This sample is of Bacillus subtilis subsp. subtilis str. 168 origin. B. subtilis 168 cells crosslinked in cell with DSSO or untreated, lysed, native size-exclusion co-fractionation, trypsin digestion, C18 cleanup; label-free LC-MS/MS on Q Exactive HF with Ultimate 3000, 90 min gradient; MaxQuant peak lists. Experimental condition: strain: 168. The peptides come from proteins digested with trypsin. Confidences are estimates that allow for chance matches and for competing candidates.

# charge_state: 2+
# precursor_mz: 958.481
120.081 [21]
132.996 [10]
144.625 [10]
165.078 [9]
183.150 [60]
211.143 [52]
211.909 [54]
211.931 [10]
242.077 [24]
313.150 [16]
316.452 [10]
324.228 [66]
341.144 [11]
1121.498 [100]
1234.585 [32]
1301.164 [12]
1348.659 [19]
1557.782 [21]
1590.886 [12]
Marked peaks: y9 (1121.498); y10 (1234.585); y13 (1557.782); b3-H2O (242.077); b4-H2O (341.144); int. PIL (324.228); immonium F (120.081)
Match: GDSVPILLPEDEELFDK [0.60]
Neutral mass: 1914.947 Da